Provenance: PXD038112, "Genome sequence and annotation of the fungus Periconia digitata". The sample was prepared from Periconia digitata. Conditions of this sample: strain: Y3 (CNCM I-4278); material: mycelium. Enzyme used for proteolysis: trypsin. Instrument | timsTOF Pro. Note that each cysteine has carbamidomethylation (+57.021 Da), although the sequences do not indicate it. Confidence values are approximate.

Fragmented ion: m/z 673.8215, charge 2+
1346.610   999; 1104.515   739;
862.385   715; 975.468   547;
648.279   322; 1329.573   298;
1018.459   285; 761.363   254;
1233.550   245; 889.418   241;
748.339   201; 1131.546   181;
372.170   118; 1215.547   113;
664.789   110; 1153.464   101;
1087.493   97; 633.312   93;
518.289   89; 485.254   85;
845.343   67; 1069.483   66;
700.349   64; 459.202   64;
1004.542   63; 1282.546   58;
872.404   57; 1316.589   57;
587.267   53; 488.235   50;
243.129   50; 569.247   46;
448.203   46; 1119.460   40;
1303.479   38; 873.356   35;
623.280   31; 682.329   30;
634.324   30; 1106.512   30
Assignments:
  518.289 y4
  633.312 y5 +D
  748.339 y6 +D
  862.385 y7 +N
  975.468 y8 +L
  488.235 y8²⁺
  1104.515 y9 +E
  1233.550 y10 +E
  243.129 b2 +IE
  372.170 b3 +E
  485.254 b4 +L
  845.343 y7-NH3
  1087.493 y9-NH3
  1215.547 y10-H2O
Top candidate: IEELNDDETLR (0.99)
Theoretical neutral mass: 1345.6361 Da | Precursor mass error: -5.7 ppm | Matched intensity: 47% | Source protein: Vacuolar protein sorting-associated protein (PDIGIT_LOCUS3501, A0A9W4U7I2) | Protein's organism: Periconia digitata
Apparently also in the isolation window: SELEQIAEGDEK [z=2] - y4 448.203, b4 459.202, y6 648.279, b6 700.349, y7 761.363, y8 889.418, y9 1018.459, y10 1131.546